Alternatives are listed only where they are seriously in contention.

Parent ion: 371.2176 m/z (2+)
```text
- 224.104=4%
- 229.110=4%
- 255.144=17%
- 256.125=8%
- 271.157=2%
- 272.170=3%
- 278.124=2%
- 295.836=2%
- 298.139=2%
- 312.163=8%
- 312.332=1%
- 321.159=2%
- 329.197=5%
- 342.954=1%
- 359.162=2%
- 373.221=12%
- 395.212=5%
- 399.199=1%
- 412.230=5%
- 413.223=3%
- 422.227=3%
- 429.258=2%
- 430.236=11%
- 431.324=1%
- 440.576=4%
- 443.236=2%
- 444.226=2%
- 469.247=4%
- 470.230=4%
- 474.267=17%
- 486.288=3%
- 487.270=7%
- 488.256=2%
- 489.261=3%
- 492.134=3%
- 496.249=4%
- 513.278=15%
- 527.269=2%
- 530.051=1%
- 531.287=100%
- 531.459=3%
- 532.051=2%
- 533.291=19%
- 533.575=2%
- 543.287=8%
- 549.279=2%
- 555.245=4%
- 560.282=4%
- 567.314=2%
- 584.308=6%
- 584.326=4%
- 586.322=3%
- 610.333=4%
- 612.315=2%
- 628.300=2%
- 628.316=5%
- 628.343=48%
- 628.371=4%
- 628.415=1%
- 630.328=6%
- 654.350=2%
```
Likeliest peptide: LPGTTPR
Estimated confidence: near certain
Formula: C32H56N10O10
Error: +3.4 ppm
Backbone bonds with an ion: 6 of 6
Protein match: Endoglucanase H (CCNA_02137, A0A0H3C9N9)
Protein positions: 211-217
Protein's organism: Caulobacter vibrioides
Neutral mass: 740.421 Da
Order taken from the database: none
Interpreted peaks: 531.287 [y(5)]; 628.343 [y(6)]; 255.144 [y(2)-NH3]; 474.267 [y(4)]; 513.278 [y(5)-H2O]; 373.221 [y(3)]; 610.333 [y(6)-H2O]; 272.170 [y(2)]; 567.314 [b(6)]

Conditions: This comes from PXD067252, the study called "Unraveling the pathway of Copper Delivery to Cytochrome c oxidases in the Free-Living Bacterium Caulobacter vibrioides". organism=Caulobacter vibrioides NA1000. The sample: strain: NA1000; material: whole cells. Digestion protease: trypsin. These spectra were measured on timsTOF Pro.